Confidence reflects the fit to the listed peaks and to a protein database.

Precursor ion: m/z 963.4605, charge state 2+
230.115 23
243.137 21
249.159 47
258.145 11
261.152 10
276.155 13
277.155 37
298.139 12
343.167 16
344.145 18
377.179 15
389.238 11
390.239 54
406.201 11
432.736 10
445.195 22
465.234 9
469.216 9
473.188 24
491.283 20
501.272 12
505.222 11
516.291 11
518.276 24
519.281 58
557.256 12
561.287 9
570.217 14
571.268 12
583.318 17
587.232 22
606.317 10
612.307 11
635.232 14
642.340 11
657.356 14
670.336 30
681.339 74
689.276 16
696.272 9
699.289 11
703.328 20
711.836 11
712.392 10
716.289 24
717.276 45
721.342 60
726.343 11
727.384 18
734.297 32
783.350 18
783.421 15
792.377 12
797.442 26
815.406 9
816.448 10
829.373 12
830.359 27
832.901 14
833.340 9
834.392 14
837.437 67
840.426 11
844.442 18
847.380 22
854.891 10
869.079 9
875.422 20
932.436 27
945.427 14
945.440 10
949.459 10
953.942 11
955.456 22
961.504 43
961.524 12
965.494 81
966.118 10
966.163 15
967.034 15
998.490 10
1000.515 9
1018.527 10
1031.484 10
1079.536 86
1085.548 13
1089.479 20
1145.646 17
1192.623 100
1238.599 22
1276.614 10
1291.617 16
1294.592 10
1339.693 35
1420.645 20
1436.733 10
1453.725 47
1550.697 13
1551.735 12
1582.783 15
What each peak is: 276.155 = y(2), 389.238 = y(3), 518.276 = y(4), 681.339 = y(5), 837.437 = y(7), 965.494 = y(8), 1079.536 = y(9), 1192.623 = y(10), 1339.693 = y(11), 670.336 = y(11)^2, 1453.725 = y(12), 1582.783 = y(13), 344.145 = b(3), 473.188 = b(4), 587.232 = b(5), 734.297 = b(6), 847.380 = b(7), 1089.479 = b(9), 258.145 = y(2)-H2O, 1436.733 = y(12)-NH3, 832.901 = y(14)-NH3^2, 716.289 = b(6)-H2O, 717.276 = b(6)-NH3, 829.373 = b(7)-H2O, 830.359 = b(7)-NH3, 445.195 = a(4)
What it could be:
1. EDVENFINQGVYEIEK, 99%
Mods: none
Formula: C85H128N20O31
Calculated mass: 1924.9054 Da
Share of listed intensity explained: 42%
Bonds covered: 11 of 15
Order not shown by the fragments: E1-V3, G10-V11, E15-K16

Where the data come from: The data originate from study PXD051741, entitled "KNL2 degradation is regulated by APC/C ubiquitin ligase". The sample was obtained from Arabidopsis thaliana. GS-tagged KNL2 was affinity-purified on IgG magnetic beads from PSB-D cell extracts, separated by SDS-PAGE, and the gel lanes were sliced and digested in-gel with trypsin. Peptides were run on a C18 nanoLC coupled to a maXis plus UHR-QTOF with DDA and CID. The sample was digested using trypsin. For these measurements the instrument was maXis.